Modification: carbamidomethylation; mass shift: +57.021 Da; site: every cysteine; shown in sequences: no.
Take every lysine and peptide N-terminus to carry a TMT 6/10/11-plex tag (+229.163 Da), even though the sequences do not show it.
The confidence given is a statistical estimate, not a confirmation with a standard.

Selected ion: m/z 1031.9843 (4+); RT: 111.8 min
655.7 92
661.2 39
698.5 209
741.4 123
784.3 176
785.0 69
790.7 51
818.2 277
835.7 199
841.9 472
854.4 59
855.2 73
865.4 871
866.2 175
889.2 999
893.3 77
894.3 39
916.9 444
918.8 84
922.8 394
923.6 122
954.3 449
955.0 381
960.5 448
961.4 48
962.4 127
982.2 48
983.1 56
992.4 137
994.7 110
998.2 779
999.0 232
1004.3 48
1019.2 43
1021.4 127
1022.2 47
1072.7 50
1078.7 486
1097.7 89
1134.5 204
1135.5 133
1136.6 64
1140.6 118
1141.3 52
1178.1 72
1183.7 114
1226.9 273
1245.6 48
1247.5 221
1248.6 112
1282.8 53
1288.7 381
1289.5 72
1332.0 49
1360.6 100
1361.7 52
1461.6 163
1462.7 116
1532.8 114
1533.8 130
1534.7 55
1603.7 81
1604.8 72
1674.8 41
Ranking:
#1 RAACEQLHQQQQQQQEETAAATLLLQGEEEGEED (99%)
PTMs: only the fixed ones; Calculated monoisotopic mass: 4123.9192 Da; Precursor mass error: -2.7 ppm; Protein: Transcriptional activator protein Pur-alpha (PURA, Q00577); Protein positions: 289-322; Taxon: Homo sapiens; Precursor neutral mass: 4123.908 Da
Peaks accounted for:
y8: 893.3
y9: 1021.4
y10: 1134.5
y11: 1247.5
y12: 1360.6
y13: 1461.6
y14: 1532.8
y15: 1603.7
y16: 1674.8
b11++: 790.7
b12++: 854.4
b13++: 918.8
b17+++: 784.3
b19+++: 841.9
b20+++: 865.4
b21+++: 889.2
b22+++: 922.8
b23+++: 960.5
b24+++: 998.2
b26+++: 1078.7
b28+++: 1140.6
y9-NH3: 1004.3
y7-H2O or b18+++: 818.2
y8 M+1: 894.3
y9 M+1: 1022.2
y10 M+1: 1135.5
y11 M+1: 1248.6
y12 M+1: 1361.7
y13 M+1: 1462.7
y15 M+1: 1604.8

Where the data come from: Sample source (organism): Homo sapiens. Proteins were proteolysed with trypsin. Note that the data were acquired on Orbitrap Fusion Lumos with CID fragmentation. Fragment tolerance: 0.5 m/z.